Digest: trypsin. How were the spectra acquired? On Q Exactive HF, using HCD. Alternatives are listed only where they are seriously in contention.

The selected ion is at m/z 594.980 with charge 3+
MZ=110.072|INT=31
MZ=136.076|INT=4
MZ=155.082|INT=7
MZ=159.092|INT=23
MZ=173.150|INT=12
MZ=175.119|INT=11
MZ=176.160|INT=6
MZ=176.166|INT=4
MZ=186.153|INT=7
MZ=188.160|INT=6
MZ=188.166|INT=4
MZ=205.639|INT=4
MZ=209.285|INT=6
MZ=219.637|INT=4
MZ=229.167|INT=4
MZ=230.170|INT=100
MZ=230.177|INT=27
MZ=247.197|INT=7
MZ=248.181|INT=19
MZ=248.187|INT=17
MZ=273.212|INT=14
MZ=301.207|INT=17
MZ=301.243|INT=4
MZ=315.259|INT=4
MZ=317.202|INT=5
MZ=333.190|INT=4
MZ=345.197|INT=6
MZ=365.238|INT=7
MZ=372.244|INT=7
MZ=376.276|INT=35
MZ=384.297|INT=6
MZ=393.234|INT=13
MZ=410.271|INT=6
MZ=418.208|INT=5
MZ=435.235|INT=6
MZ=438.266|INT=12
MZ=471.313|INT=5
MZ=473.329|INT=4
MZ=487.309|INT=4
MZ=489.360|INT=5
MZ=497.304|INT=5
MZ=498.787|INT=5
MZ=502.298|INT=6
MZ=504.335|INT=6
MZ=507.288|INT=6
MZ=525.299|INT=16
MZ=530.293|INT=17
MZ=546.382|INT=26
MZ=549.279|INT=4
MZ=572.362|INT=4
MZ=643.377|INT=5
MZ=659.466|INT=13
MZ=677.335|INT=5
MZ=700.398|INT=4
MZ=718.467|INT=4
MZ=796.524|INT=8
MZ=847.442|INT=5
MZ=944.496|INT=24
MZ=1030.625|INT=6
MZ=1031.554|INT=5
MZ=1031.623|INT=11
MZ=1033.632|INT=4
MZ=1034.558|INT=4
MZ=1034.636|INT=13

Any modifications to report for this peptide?
Yes (a TMT 6/10/11-plex tag on the N-terminus).

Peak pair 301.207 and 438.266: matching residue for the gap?
The spacing comes out at 137.059. That corresponds to histidine (H), residue mass 137.059.

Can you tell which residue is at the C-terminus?
That is arginine (R).

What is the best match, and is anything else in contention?
* [+229.1629]-AHSWQPGIQNPYR (high)

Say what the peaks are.
y1 175.119; y3 435.235; y4 549.279; y5 677.335; y7 847.442; y8 944.496; b1 301.207; b2 438.266; b2^2+ 219.637; b3 525.299; y3-NH3 418.208; b3-H2O 507.288; a1 273.212; a2 410.271; a3 497.304; Imm-H 110.072; Imm-Y 136.076; Imm-W 159.092; cleaved tag 230.170

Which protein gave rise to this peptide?
EH domain-binding protein 1-like protein 1 (EHBP1L1, Q8N3D4), residues 55 to 67.

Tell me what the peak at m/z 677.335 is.
m/z 677.335 is assigned as y5, that is, the last 5 residues (QNPYR), charge 1+.

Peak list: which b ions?
b1, b2 and b3.